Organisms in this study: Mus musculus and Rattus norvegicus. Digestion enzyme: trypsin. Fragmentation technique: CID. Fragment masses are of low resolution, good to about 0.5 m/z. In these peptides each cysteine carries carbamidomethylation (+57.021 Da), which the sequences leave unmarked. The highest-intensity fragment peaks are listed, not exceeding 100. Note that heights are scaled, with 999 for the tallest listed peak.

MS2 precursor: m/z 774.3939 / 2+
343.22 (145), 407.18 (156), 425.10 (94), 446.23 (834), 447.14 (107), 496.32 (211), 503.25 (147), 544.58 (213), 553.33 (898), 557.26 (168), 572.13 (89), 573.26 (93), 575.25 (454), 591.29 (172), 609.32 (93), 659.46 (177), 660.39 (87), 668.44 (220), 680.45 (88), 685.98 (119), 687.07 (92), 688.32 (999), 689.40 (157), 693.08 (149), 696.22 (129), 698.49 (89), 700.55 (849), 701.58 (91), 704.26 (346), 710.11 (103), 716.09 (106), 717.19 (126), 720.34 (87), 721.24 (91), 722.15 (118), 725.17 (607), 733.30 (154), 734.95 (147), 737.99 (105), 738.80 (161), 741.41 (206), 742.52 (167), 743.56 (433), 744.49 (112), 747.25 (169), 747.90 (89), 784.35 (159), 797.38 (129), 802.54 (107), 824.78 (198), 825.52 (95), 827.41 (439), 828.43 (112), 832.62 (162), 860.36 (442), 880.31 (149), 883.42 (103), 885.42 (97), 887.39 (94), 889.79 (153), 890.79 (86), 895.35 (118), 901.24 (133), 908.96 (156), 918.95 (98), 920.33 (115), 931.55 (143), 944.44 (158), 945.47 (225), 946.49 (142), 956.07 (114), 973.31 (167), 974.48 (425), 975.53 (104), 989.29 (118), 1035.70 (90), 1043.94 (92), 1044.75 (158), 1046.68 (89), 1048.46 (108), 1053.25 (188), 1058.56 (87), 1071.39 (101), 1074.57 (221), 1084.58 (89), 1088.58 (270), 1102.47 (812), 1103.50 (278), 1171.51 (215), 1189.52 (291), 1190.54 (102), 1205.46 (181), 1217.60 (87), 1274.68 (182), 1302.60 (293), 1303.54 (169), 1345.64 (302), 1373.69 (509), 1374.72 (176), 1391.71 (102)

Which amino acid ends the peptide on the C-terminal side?
Arginine (R)

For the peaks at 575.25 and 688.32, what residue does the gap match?
Gap: 113.07 | Match: leucine or isoleucine (L/I) | Residue mass: 113.08

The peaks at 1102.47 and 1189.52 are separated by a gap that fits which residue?
A gap of 87.05 fits serine (S), residue mass 87.03.

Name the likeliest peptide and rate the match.
[Gln->pyro-Glu]-QTTENFRLESLAR, 0.99

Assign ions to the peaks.
b4-H2O = 425.10, y4 = 446.23, y4 isotope = 447.14, y8++ = 496.32, y9++ = 553.33, b5 or y5-H2O = 557.26, y5 = 575.25, y11++ = 668.44, y6 = 688.32, y6 isotope = 689.40, b6 = 704.26, y7-NH3 = 827.41, y7-NH3 isotope = 828.43, b7 = 860.36, y8-NH3 = 974.48, y8-NH3 isotope = 975.53, y9-NH3 = 1088.58, b9 = 1102.47, b9 isotope = 1103.50, b10-H2O = 1171.51, b10 = 1189.52, b10 isotope = 1190.54, y10-NH3 = 1217.60, b11 = 1302.60, b11 isotope = 1303.54, b12 = 1373.69, b12 isotope = 1374.72

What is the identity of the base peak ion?
m/z 688.32 is y6: the last 6 residues (LESLAR), charge 1+.

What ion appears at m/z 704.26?
At m/z 704.26: b6, corresponding to the first 6 residues (QTTENF), charge 1+.

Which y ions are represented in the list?
y4, y5, y6, y8, y9 and y11.

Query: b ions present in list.
b6, b7, b9, b10, b11 and b12.